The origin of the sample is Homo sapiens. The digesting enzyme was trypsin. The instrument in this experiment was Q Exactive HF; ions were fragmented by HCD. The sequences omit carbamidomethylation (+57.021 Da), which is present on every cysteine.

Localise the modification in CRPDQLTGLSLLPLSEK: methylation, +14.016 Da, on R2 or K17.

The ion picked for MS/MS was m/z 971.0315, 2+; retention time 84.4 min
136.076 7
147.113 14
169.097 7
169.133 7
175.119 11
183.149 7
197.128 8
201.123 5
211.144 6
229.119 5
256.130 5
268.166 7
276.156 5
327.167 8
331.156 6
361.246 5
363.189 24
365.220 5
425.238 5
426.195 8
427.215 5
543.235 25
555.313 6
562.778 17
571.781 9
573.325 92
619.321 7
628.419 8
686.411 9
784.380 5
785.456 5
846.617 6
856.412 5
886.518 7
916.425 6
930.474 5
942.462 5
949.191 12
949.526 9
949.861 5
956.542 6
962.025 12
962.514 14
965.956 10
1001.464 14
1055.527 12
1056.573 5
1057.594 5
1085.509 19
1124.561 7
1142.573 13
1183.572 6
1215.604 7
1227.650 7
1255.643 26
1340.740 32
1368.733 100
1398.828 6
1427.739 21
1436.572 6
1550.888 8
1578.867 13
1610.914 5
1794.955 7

Position of the modification: R2. Written out: CR[+14.0157]PDQLTGLSLLPLSEK. On the basis of y5 at 573.325, b11 at 1255.643 and b12 at 1368.733, the site that fits is R2, not K17.

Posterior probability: 90%
Matched peaks:
y1 147.113
y2 276.156
y3 363.189
y5 573.325
y6 686.411
y8 886.518
y13 1398.828
y15 1610.914
b2 331.156
b4 543.235
b6 784.380
b8 942.462
b9 1055.527
b10 1142.573
b10^2+ 571.781
b11 1255.643
b12 1368.733
b14 1578.867
b16 1794.955
y5-18 555.313
b10-18 1124.561
b10-18^2+ 562.778
b11-18^2+ 619.321
a11 1227.650
a12 1340.740
precursor-18^2+ 962.025
precursor-17^2+ 962.514
int(LP-28) 183.149
int(LS) 201.123
int(LP) 211.144